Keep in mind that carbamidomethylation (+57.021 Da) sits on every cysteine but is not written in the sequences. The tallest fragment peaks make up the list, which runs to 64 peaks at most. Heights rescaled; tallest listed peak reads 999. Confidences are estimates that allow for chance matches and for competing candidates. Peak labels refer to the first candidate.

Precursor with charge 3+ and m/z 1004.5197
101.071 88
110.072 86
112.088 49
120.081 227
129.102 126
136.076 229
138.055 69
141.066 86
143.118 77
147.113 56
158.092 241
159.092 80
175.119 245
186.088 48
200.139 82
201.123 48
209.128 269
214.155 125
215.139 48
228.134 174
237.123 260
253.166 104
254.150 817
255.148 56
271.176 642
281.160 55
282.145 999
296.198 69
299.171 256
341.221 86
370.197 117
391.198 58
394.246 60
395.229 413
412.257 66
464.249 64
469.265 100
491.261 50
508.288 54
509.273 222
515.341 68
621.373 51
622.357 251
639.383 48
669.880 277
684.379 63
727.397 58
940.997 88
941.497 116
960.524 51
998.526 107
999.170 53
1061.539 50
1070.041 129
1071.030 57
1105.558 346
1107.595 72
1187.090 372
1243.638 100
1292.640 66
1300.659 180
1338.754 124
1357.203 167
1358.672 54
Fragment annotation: -
Candidates, best first: no peptide assigned
Measured neutral mass: 3010.537 Da

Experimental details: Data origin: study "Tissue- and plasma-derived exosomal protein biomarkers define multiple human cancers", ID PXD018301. Species listed for the study: Homo sapiens and Mus musculus. Sample details: strain: Pan02 (pancreatic cancer cell line); material: exosomes from cell culture supernatant; extract: sequential ultracentrifugation, tryptic digest. The digestion used trypsin. The data were collected using HCD fragmentation.